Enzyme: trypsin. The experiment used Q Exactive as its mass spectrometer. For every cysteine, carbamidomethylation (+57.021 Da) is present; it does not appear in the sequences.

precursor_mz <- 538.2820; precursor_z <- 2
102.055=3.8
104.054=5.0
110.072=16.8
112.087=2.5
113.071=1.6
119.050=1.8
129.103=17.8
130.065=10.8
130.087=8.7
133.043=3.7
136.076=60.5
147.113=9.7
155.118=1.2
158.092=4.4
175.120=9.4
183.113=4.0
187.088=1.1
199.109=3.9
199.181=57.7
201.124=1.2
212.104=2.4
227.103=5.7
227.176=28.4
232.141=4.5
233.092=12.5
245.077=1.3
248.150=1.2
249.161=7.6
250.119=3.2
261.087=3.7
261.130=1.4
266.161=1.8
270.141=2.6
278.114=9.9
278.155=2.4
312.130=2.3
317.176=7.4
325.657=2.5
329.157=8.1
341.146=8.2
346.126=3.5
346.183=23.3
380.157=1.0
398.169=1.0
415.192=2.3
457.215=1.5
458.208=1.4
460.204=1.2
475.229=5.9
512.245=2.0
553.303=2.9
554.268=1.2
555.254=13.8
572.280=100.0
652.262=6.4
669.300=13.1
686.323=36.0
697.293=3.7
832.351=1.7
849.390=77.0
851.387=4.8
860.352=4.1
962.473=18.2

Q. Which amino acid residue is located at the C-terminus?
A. Arginine, i.e. R.

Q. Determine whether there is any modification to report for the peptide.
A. Negative.

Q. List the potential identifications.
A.
* ILYNPENGR (prob. 0.99)

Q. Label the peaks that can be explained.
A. 102.055 (immonium E) | 112.087 (immonium R-NH3) | 136.076 (immonium Y) | 158.092 (y1-NH3) | 175.120 (y1) | 199.109 (int PE-CO) | 199.181 (a2) | 212.104 (int NP) | 227.103 (int PE) | 227.176 (b2) | 232.141 (y2) | 250.119 (int YN-CO) | 278.114 (int YN) | 329.157 (y3-NH3) | 341.146 (int NPE) | 346.183 (y3) | 398.169 (int PENG) | 457.215 (y4-H2O) | 475.229 (y4) | 554.268 (y5-H2O) | 555.254 (y5-NH3) | 572.280 (y5) | 669.300 (y6-NH3) | 686.323 (y6) | 849.390 (y7) | 962.473 (y8)

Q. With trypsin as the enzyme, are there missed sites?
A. There are none.